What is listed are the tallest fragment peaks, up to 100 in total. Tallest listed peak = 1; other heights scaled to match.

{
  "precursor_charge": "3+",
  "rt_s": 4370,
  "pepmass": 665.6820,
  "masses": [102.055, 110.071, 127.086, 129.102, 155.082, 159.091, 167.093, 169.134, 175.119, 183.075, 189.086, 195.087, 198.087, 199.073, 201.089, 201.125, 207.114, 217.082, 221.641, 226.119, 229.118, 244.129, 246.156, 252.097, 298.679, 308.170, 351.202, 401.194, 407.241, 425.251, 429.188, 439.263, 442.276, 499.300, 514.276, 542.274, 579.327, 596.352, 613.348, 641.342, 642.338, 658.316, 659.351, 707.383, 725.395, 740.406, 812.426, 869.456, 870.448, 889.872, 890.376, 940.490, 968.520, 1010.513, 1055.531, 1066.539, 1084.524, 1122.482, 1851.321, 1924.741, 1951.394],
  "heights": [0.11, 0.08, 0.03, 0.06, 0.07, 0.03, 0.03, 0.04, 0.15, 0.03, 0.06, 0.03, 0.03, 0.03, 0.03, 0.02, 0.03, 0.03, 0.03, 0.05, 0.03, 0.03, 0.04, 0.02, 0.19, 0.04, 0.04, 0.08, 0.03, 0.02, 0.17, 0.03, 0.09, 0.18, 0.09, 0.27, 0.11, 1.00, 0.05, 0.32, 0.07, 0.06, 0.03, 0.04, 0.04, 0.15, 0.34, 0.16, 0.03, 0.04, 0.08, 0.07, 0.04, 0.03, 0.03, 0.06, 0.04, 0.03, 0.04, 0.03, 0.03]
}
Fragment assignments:
  175.12 y1
  246.16 y2
  442.28 y4
  221.64 y4++
  499.30 y5
  596.35 y6
  298.68 y6++
  725.40 y7
  812.43 y8
  968.52 y10
  429.19 b4
  542.27 b5
  641.34 b6
  740.41 b7
  869.46 b8
  940.49 b9
  425.25 y4-NH3
  579.33 y6-NH3
  707.38 y7-H2O
  1066.54 b11-H2O
  207.11 a2
  401.19 a4
  514.28 a5
  613.35 a6
  127.09 PG-CO internal
  155.08 PG internal
  167.09 GH-CO internal
  183.08 EA-H2O internal
  189.09 SE-CO internal
  195.09 GH internal
  199.07 SE-H2O internal
  201.09 EA internal
  201.13 VE-CO internal
  217.08 SE internal
  226.12 SGV-H2O internal
  229.12 VE internal
  244.13 SGV internal
  308.17 GHL internal
  351.20 PGPV internal
  407.24 GHLV internal
  102.06 Imm-E
  110.07 Imm-H
Proposed sequence: SFGHLVVEASGVSEPGPVAR
Certainty: 0.99
Theoretical neutral mass: 1994.0221 Da
Protein: GTP-binding protein (JK351_06720, A0A8T5CPA8)
Residues: 93-112
Taxon: Haloferax volcanii
Order not fixed by the main ion series: S1-H4, G11-V12, P17-V18

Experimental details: This one is from Haloferax volcanii. Peptides were generated by digestion with trypsin. Instrument: LTQ Orbitrap Velos (fragmentation by HCD).